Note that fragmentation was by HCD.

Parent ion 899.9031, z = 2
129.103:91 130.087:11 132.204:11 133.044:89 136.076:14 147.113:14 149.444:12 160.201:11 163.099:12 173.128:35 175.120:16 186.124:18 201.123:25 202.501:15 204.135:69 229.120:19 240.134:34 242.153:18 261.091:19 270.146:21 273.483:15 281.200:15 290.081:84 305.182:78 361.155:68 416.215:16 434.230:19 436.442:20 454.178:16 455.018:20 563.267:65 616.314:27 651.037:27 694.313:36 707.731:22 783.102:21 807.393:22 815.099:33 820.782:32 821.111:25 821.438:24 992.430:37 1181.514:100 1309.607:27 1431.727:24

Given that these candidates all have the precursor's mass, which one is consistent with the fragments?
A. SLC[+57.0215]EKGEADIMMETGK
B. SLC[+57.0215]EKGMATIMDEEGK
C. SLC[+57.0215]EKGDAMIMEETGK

Answer: C
Tally of matched b and y ions: 8 for A, 6 for B and 12 for C.

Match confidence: near certain
Matched peaks: {"147.113": "y1", "204.135": "y2", "305.182": "y3", "434.230": "y4", "563.267": "y5", "694.313": "y6", "807.393": "y7", "1181.514": "y11", "1309.607": "y12", "201.123": "b2", "361.155": "b3", "992.430": "b9", "129.103": "y1-18", "130.087": "y1-17", "186.124": "y2-18", "416.215": "y4-18", "173.128": "a2", "261.091": "int(ME)", "290.081": "int(C[+57.0215]E)", "133.044": "imm. C(cam)"}